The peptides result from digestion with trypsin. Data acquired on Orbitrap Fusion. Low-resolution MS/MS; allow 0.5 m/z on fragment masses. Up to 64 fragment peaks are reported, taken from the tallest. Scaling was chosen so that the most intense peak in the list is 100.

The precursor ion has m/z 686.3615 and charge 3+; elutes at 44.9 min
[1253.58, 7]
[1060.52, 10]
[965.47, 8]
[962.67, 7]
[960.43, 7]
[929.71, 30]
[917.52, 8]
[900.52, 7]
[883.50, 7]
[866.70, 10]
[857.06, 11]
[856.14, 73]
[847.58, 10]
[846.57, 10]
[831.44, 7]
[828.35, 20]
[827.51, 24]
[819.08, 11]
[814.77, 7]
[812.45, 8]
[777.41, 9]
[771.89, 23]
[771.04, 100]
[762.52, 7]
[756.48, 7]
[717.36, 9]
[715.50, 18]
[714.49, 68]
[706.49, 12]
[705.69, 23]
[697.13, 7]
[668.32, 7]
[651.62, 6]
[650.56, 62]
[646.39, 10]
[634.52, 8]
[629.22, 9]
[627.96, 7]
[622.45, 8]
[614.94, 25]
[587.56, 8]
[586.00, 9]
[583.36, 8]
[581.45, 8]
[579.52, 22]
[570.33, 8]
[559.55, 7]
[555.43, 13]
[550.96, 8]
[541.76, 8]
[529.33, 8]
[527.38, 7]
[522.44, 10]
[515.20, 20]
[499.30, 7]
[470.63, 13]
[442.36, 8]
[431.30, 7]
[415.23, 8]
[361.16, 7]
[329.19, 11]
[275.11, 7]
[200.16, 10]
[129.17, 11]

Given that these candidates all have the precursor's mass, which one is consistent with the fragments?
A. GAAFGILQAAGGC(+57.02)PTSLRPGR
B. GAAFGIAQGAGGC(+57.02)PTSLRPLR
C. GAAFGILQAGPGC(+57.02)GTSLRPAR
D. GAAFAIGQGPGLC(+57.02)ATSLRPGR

Answer A: GAAFGILQAAGGC(+57.02)PTSLRPGR. Tally of matched b and y ions: 17 for A, 9 for B, 13 for C and 7 for D.

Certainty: almost certain, 99%
Identified fragments: 129.17 [b2], 200.16 [b3], 329.19 [y3], 522.44 [y9++], 550.96 [y10++], 579.52 [y11++], 581.45 [y5-NH3], 614.94 [y12++], 650.56 [y13++], 714.49 [y14++], 771.04 [y15++], 812.45 [b9-NH3], 827.51 [y16++], 856.14 [y17++], 900.52 [b10], 929.71 [y18++], 965.47 [y19++], 1253.58 [b14-H2O]